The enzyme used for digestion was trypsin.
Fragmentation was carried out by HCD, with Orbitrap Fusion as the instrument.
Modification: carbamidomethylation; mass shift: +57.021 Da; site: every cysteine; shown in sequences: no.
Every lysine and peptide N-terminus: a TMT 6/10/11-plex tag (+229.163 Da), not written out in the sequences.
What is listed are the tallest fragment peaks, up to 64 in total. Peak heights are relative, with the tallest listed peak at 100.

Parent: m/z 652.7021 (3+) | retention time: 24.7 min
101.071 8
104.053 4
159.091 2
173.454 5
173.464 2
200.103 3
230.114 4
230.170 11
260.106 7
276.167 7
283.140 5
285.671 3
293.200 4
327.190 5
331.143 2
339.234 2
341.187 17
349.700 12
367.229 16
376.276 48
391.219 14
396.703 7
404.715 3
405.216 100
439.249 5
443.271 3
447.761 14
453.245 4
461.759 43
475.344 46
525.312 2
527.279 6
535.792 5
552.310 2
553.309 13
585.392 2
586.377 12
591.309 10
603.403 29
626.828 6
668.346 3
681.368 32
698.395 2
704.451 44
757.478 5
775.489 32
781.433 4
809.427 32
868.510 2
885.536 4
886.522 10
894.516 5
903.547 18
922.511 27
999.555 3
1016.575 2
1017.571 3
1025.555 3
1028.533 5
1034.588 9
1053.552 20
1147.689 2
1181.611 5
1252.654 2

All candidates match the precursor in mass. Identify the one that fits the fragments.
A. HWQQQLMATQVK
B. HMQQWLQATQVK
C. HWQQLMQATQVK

Choice C, HWQQLMQATQVK. Matched b and y ions per candidate: 16 for A, 13 for B and 21 for C.

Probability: 99%
Matched peaks:
ion	m/z
imm(Q)	101.071
imm(M)	104.053
imm(W)	159.091
int. QA	200.103
int. TQ	230.114
intact tag	230.170
int. MQ	260.106
int. MQA	331.143
a1	339.234
b3++	341.187
b1	367.229
y1	376.276
b4-NH3++	396.703
b4++	405.216
y6-H2O++	443.271
b5-NH3++	453.245
b5++	461.759
y2	475.344
a2	525.312
b6++	527.279
b2	553.309
y3-H2O	585.392
y3-NH3	586.377
b7++	591.309
y3	603.403
b8++	626.828
b9-H2O++	668.346
b3	681.368
y4	704.451
y5-H2O	757.478
y5	775.489
a4	781.433
b4	809.427
y6-H2O	885.536
y6-NH3	886.522
a5	894.516
y6	903.547
b5	922.511
y7-H2O	1016.575
y7-NH3	1017.571
a6	1025.555
y7	1034.588
b6	1053.552
b7	1181.611
b8	1252.654